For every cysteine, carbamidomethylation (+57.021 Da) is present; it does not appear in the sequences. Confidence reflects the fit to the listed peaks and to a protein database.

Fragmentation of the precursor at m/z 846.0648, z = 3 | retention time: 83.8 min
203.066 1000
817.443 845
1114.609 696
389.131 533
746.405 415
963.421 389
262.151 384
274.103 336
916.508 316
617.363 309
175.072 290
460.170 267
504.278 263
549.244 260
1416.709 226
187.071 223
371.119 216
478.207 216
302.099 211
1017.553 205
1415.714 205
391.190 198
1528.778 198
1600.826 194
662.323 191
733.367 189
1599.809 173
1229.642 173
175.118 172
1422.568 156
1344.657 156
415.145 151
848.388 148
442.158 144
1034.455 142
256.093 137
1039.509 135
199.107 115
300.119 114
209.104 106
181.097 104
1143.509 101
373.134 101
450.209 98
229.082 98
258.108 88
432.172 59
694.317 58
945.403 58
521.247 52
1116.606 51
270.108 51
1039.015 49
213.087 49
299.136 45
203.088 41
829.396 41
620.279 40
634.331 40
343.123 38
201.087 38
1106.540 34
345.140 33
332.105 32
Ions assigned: y1 +R at 175.118 | y2 +S at 262.151 | y3 +E at 391.190 | y4 +L at 504.278 | y5 +L at 617.363 | y6 +E at 746.405 | y7 +A at 817.443 | y8 +V at 916.508 | y9 +T at 1017.553 | y10 +P at 1114.609 | y11 +D at 1229.642 | y12 +D at 1344.657 | y13 +A at 1415.714 | y14 +L at 1528.778 | y15 +A at 1599.809 | y20^2+ at 1039.015 | b2 +SD at 203.066 | b3 +A at 274.103 | b4 +D at 389.131 | b5 +A at 460.170 | b15 at 1422.568 | b3-H2O at 256.093 | b4-H2O at 371.119 | b5-H2O at 442.158 | a2 at 175.072 | a5 at 432.172 | internal PT-H2O at 181.097 | internal DA at 187.071 | internal PT at 199.107 | internal AE at 201.087 | internal AH at 209.104 | internal DP at 213.087 | internal ADA at 258.108 | internal PGD at 270.108 | internal DAD at 302.099 | internal DADA at 373.134 | internal PGDAH at 478.207 | internal PGDAHA at 549.244 | y13 isotope at 1416.709 | y15 isotope at 1600.826
Putative peptide: SDADAPGDAHALADDPTVAELLESR
Certainty: 0.99
Mods: none; Chemical formula: C105H166N30O43; Calculated mass: 2535.1725 Da; Explained intensity: 81%; Bond coverage: 19 of 24; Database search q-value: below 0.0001; Stretches of unproven order: S1-D2, P6-H10

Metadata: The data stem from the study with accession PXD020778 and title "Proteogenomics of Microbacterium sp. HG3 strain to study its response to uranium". The biological source of the sample is Microbacterium sp. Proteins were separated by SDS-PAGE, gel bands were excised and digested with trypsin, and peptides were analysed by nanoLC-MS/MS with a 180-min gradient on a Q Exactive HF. Conditions of this sample: strain: HG3. Proteins were subjected to digestion with trypsin. Data acquired on Q Exactive HF.